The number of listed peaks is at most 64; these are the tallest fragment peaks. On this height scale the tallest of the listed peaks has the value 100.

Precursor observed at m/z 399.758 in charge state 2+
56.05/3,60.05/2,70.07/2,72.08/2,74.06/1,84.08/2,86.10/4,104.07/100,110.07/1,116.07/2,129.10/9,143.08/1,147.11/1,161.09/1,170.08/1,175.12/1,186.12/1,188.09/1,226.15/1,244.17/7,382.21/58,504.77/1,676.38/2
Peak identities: 70.07 (immonium P), 72.08 (immonium V), 84.08 (immonium K-NH3), 86.10 (immonium L/I), 129.10 (y1-H2O), 147.11 (y1), 226.15 (y2-H2O), 244.17 (y2)
Peptide call: IKVVDPK
Posterior probability: 90%
Modified residues: none
Share of listed intensity explained: 14%
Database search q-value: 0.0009

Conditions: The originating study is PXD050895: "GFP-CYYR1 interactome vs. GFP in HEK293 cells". Sampled organism(s): Homo sapiens. The sample: strain: HEK293; material: cell lysate; extract: GFP-Trap affinity pull-down. The peptides result from digestion with trypsin. Peptides were fragmented with HCD and the spectra were recorded on Q Exactive HF-X.